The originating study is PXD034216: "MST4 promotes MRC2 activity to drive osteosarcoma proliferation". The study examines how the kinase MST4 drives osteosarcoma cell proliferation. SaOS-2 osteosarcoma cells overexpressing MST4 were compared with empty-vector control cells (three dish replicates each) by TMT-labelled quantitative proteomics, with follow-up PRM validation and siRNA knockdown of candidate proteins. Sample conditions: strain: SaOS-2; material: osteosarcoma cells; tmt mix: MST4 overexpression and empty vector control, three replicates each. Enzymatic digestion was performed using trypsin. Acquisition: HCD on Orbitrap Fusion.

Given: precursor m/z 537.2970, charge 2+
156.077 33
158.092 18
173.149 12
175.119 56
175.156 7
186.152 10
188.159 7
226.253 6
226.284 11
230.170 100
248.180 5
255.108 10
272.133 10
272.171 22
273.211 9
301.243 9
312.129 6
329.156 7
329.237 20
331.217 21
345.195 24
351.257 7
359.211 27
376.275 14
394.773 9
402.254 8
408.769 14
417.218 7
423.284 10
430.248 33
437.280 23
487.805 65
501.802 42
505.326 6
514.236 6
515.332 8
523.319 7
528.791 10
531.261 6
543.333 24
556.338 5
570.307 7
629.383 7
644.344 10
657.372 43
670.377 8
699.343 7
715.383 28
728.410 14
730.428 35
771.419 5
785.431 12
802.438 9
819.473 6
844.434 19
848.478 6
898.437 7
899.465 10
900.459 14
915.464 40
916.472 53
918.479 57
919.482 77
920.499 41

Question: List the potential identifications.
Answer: (tmt)-EALNAGNR
Chance of being right: 0.99
Other contenders: none

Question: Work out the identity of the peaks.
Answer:
230.170 → intact tag
175.119 → y(1)
657.372 → b(4)
430.248 → b(2)
715.383 → y(7)
359.211 → b(1)
543.333 → b(3)
331.217 → a(1)
158.092 → y(1)-NH3
728.410 → b(5)
785.431 → b(6)
899.465 → b(7)
272.133 → y(2)-NH3
644.344 → y(6)
515.332 → a(3)
402.254 → a(2)
629.383 → a(4)
417.218 → y(4)
329.156 → y(3)-NH3
514.236 → y(5)-NH3
531.261 → y(5)